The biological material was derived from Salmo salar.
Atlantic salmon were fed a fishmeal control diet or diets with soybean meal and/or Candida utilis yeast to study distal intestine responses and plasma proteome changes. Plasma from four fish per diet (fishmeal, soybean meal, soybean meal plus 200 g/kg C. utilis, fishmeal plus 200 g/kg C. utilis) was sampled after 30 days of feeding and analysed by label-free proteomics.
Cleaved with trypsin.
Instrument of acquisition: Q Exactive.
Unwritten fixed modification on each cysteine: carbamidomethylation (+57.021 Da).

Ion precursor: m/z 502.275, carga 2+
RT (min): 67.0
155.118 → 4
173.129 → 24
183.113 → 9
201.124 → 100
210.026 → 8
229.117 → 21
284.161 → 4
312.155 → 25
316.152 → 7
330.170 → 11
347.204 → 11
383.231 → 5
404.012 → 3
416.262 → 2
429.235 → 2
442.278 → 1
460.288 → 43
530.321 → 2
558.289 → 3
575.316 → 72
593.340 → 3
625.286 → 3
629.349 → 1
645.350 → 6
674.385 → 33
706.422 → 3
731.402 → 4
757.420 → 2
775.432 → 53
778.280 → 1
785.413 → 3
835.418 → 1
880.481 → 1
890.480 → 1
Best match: DLTVDITAR (almost certain, 99%)
Molecular formula: C42H74N12O16
Order taken from the database: D1-L2, T7-R9
Ion assignments:
a2	201.124
b2	229.117
b3-H2O	312.155
int TVD	316.152
b3	330.170
y3	347.204
b4	429.235
y4-H2O	442.278
y4	460.288
y5-NH3	558.289
y5	575.316
y6	674.385
y7-H2O	757.420
y7	775.432